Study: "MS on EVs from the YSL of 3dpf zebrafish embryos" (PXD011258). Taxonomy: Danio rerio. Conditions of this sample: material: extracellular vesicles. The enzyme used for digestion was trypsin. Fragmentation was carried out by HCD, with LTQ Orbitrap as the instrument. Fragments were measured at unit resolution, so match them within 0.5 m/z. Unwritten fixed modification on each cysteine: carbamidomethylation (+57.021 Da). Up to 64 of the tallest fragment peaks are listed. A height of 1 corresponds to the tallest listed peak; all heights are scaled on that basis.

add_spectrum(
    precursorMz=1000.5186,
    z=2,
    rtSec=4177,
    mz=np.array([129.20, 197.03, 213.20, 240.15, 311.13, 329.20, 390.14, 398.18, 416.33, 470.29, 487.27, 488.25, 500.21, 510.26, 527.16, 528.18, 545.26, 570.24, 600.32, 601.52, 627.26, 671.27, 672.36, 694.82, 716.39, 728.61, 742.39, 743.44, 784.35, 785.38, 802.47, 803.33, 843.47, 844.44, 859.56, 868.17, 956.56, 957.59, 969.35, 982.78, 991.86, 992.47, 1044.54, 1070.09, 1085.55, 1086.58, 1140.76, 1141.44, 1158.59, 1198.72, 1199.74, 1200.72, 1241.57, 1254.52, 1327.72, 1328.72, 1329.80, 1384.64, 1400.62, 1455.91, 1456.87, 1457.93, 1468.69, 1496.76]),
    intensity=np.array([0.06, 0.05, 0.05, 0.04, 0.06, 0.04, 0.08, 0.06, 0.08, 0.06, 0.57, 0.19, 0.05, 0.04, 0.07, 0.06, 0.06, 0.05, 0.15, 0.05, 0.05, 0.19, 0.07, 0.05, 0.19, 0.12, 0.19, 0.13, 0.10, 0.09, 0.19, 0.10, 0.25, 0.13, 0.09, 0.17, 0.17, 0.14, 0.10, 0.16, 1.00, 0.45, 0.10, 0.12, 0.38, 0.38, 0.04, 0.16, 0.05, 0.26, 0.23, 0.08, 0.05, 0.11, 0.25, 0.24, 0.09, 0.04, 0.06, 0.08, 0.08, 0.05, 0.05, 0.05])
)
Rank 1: [+42.0106]-ATNSEKEIELTAALPSQR - 80%
Fragment matches:
991.86  prec-H2O²⁺
487.27  y4
992.47  prec-NH3²⁺
1085.55  y10
1198.72  y11
843.47  y8
1327.72  y12
1328.72  y12 isotope
1199.74  y11 isotope
488.25  y4 isotope
802.47  b7
742.39  y7
671.27  y6
956.56  y9
600.32  y5
844.44  y8 isotope
728.61  y13²⁺
1044.54  b9
784.35  b7-H2O
803.33  b7 isotope
416.33  b4
1456.87  y13 isotope
1455.91  y13
390.14  y3
672.36  y6 isotope
527.16  b5-H2O
1400.62  b13
311.13  b3-H2O
545.26  b5
398.18  b4-H2O
197.03  b2-H2O
1241.57  b11-NH3
601.52  y5 isotope
1496.76  b14-NH3
329.20  b3